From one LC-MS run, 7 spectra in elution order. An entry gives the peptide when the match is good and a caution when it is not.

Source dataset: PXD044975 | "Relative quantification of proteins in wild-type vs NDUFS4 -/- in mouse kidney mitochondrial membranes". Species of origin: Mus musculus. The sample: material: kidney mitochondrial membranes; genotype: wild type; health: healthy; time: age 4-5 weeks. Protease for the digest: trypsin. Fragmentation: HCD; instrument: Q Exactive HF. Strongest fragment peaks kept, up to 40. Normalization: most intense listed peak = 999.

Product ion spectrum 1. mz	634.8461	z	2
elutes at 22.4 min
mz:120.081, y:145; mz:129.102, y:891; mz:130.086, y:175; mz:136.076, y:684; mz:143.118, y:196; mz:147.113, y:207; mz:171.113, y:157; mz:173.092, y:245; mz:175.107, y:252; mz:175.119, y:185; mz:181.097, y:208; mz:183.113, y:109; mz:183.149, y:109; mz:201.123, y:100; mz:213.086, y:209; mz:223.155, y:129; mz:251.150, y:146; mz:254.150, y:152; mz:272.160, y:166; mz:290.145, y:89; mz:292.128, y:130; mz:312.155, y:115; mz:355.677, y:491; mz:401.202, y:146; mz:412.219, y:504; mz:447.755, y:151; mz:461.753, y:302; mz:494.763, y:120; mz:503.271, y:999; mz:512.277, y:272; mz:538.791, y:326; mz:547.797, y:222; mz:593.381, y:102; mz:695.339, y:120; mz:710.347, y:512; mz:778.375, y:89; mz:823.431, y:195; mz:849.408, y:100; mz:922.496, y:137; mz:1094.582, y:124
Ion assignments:
- 175.107: y2+
- 710.347: b6+
- 355.677: b6++
- 823.431: b7+
- 412.219: b7++
- 922.496: b8+
- 461.753: b8++
- 512.277: b9++
- 1094.582: b10+
- 547.797: b10++
- 503.271: b9-H2O++
- 538.791: b10-H2O++
- 143.118: internal-AV-CO
- 171.113: internal-AV
- 173.092: internal-TA
- 183.113: internal-VT-H2O
- 201.123: internal-VT
- 223.155: internal-HI-CO
- 251.150: internal-HI
- 254.150: internal-VTA-H2O
- 272.160: internal-VTA
Best candidate: KVETDHIVTAVG (prob. 0.75); alternatively something unlisted (prob. 0.25)

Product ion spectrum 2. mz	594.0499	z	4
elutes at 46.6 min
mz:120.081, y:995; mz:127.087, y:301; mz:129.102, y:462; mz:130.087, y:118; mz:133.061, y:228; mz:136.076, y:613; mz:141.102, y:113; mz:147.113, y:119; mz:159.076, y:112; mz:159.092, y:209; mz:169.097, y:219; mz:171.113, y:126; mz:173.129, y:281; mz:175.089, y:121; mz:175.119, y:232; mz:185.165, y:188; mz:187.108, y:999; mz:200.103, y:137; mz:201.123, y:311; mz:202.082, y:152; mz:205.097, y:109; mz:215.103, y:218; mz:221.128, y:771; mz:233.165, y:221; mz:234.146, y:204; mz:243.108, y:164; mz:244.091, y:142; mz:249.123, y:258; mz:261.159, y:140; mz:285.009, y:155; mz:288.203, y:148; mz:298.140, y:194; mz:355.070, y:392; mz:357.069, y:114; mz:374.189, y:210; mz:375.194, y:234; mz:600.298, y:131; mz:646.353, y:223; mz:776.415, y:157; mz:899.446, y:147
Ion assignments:
- 147.113: y1+
- 234.146: y2+
- 776.415: y7+
- 899.446: y17++
- 215.103: b2+
- 129.102: y1-H2O+
- 130.087: y1-NH3+
- 298.140: b3-H2O+
- 187.108: a2+
- 120.081: imm(F)
Best candidate: DVTFIGPDTHAIQAMGDKIESK (prob. 0.60); alternatively something unlisted (prob. 0.40)

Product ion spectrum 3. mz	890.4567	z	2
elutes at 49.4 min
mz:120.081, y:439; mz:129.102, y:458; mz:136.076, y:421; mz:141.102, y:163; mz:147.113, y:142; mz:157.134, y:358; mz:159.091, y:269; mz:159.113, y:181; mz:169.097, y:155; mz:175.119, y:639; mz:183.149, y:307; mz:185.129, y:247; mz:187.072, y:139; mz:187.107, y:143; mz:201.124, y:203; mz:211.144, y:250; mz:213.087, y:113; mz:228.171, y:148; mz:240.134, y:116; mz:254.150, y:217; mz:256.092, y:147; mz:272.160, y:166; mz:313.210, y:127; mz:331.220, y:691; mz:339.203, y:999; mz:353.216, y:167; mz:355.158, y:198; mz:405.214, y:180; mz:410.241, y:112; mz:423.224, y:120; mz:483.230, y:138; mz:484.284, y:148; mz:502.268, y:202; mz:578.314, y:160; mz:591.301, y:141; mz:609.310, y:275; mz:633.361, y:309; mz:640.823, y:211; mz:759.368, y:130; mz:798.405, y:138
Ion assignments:
- 175.119: y1+
- 331.220: y2+
- 609.310: y4+
- 640.823: y11++
- 185.129: b2+
- 272.160: b3+
- 759.368: b8+
- 313.210: y2-H2O+
- 591.301: y4-H2O+
- 502.268: y8-H2O++
- 254.150: b3-H2O+
- 353.216: b4-H2O+
- 157.134: a2+
- 159.113: internal-SV-CO
- 169.097: internal-SV-H2O
- 187.072: internal-EG
- 187.107: internal-SV
- 201.124: internal-IS
- 136.076: imm(Y)
Best candidate: AISVEGMAIALDYDRR (prob. 0.90)
Precursor mass error: +0.2 ppm

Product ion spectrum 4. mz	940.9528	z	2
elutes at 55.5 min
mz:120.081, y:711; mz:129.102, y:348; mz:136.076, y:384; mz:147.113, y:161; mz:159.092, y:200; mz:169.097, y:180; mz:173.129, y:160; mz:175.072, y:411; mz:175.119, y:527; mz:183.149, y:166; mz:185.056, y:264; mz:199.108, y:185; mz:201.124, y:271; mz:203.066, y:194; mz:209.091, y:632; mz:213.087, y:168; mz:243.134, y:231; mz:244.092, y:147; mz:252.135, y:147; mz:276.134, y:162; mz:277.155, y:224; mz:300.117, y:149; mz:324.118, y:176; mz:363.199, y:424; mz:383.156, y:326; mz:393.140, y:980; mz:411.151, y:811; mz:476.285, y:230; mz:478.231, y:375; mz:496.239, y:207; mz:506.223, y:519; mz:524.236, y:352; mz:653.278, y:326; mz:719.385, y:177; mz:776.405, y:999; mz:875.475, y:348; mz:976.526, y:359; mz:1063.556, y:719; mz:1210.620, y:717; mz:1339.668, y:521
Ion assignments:
- 175.119: y1+
- 363.199: y3+
- 476.285: y4+
- 719.385: y6+
- 776.405: y7+
- 875.475: y8+
- 976.526: y9+
- 1063.556: y10+
- 1210.620: y11+
- 1339.668: y12+
- 209.091: b2-H2O+
- 324.118: b3-H2O+
- 411.151: b4-H2O+
- 524.236: b5-H2O+
- 653.278: b6-H2O+
- 199.108: a2+
- 173.129: internal-SL-CO
- 175.072: internal-DS-CO
- 185.056: internal-DS-H2O
- 201.124: internal-SL
- 203.066: internal-DS
- 213.087: internal-PD
- 243.134: internal-LE
- 300.117: internal-PDS
- 120.081: imm(F)
- 159.092: imm(W)
Best candidate: EPDSLEFSTVGGWISTR (prob. 0.99)
Precursor mass error: -2.2 ppm

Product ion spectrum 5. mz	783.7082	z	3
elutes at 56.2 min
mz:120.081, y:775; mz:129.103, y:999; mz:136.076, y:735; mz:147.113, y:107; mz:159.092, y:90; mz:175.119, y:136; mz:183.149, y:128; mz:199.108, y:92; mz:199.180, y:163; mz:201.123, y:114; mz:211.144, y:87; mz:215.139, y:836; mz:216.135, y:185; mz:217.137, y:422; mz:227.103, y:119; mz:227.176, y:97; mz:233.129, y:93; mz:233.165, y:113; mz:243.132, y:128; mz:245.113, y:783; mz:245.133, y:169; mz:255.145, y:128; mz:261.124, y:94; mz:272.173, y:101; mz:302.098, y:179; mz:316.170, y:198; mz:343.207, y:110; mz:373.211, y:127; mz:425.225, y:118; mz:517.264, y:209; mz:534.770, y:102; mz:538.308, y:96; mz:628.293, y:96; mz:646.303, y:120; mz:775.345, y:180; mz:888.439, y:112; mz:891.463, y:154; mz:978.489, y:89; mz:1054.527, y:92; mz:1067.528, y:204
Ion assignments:
- 245.113: y2+
- 373.211: y3+
- 517.264: y5+
- 646.303: y6+
- 775.345: y7+
- 888.439: y8+
- 245.133: b2+
- 316.170: b3+
- 227.103: y2-H2O+
- 628.293: y6-H2O+
- 217.137: a2+
- 199.180: internal-LI-CO
- 216.135: internal-SK
- 227.176: internal-LI
- 233.129: internal-PY-CO
- 261.124: internal-PY
- 120.081: imm(F)
- 136.076: imm(Y)
Best candidate: MLAPYYNQGYFLIEEGSKPE (prob. 0.90)
Precursor mass error: -0.3 ppm

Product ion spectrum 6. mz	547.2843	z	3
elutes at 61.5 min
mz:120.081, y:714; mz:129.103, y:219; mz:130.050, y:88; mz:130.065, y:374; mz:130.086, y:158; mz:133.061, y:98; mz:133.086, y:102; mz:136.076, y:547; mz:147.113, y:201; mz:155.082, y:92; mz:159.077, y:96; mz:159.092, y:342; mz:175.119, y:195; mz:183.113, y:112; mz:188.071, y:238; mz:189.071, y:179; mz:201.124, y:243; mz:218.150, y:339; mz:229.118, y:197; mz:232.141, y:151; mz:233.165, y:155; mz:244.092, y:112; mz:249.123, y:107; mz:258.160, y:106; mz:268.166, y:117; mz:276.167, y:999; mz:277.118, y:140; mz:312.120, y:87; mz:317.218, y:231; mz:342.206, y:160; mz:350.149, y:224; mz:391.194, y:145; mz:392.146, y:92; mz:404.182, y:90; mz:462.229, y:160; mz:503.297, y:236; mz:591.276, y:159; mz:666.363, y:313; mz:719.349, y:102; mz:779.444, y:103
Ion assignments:
- 147.113: y1+
- 218.150: y2+
- 317.218: y3+
- 503.297: y4+
- 666.363: y5+
- 779.444: y6+
- 229.118: b2+
- 342.206: b3+
- 129.103: y1-H2O+
- 130.086: y1-NH3+
- 201.124: a2+
- 244.092: internal-DQ
- 249.123: internal-FE-CO
- 277.118: internal-FE
- 350.149: internal-YW
- 392.146: internal-FED
- 120.081: imm(F)
- 136.076: imm(Y)
- 159.092: imm(W)
Best candidate: LDIFEDQLYWVAK (prob. 0.99)
Precursor mass error: +1.0 ppm

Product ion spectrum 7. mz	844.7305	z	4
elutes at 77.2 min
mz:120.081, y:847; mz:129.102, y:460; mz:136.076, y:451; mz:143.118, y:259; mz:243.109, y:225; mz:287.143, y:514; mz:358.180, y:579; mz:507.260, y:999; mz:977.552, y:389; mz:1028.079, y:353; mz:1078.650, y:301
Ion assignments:
- 1078.650: y10+
- 1028.079: y20++
- 977.552: b19++
- 143.118: a2+
- 120.081: imm(F)
- 136.076: imm(Y)
Best candidate: AVLSKEYGFVLLTGAASFVMVLHLAINVGKAR picked at isotope +1 (prob. 0.60); alternatively something unlisted (prob. 0.40)